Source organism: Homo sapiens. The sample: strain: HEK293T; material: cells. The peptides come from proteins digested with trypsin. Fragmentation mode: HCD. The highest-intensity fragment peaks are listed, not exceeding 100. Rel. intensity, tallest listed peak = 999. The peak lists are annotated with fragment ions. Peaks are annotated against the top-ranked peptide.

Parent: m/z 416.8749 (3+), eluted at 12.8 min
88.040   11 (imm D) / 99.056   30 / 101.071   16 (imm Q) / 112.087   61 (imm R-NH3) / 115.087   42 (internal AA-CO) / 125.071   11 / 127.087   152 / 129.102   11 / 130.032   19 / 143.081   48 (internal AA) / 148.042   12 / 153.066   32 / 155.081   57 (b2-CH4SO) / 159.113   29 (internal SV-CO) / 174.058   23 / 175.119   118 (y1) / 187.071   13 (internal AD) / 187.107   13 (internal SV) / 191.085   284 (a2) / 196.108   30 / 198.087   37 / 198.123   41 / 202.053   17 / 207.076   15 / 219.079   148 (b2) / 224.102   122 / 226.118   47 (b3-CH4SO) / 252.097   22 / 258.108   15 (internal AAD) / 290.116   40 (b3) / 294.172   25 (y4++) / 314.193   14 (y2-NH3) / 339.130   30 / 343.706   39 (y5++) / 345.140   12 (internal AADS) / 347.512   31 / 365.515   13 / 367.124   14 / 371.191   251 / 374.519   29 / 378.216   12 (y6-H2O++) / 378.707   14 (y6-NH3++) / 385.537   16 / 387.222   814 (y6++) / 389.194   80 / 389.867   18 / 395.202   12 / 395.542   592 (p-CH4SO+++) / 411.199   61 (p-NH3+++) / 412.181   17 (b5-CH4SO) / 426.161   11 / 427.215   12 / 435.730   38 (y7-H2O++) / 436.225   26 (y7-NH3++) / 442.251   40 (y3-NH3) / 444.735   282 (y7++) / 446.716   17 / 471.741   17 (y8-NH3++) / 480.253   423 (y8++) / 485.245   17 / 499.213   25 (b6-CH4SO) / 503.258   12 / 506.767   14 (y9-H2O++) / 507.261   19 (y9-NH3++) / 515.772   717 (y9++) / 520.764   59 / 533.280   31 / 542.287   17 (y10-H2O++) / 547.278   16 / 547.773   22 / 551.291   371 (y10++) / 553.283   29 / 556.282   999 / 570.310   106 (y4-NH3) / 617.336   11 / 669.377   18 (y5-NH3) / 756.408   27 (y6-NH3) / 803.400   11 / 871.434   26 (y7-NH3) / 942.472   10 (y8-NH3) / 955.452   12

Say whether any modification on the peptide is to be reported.
Yes, list oxidation on M1.

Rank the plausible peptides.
{"M(ox)AAADSVQQRR": "99%"}

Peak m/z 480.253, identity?
m/z 480.253 is identified as y8++, representing the last 8 residues (ADSVQQRR), charge 2+.

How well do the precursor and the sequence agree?
The calculated value is m/z 416.8753, and the resulting error is -1.0 ppm.